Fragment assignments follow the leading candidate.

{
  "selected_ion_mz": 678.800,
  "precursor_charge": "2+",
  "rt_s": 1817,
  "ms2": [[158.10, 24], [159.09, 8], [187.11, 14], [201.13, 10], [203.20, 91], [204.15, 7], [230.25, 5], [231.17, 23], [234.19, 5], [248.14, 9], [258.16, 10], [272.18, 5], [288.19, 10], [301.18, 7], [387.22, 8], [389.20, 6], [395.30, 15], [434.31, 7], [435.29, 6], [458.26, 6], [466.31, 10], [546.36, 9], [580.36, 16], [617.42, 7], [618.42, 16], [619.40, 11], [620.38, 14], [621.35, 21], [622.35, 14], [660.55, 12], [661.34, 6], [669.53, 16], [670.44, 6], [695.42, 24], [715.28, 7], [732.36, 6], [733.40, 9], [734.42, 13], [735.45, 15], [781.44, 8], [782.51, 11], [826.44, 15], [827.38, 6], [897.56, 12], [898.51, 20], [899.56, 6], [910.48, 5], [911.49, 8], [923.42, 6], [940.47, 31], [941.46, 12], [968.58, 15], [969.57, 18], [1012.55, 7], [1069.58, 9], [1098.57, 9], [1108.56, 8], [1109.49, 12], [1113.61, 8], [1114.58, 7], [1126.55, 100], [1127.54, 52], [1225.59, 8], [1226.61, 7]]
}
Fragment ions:
ion	m/z
a2	203.20
y2-H2O	230.25
b2	231.17
y2	248.14
b3	288.19
a4	389.20
y3	395.30
y4	466.31
y5	580.36
y6	695.42
y7	826.44
y7 isotope	827.38
y8-NH3	923.42
y8	940.47
y8 isotope	941.46
y9	1069.58
y10-H2O	1108.56
b10	1109.49
y10	1126.55
y10 isotope	1127.54
y11	1225.59
y11 isotope	1226.61
First choice: MVGENMDNAFTK
Confidence: very strong, 99%
Modifications: none | Chemical formula: C56H89N15O20S2 | Explained intensity: 52% | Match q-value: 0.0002 | Stretches of unproven order: T11-K12

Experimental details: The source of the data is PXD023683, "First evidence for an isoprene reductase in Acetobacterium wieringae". Sample conditions: organism: enrichment culture (Acetobacterium wieringae and Comamonas sp.); material: cells; medium: H2/bicarbonate minimal medium; treatment: isoprene; time: 10 days. Digestion enzyme: trypsin. The peptide ions were fragmented by HCD; the mass spectrometer was Orbitrap Fusion Lumos. The fragment scans are low resolution (about ±0.5 m/z).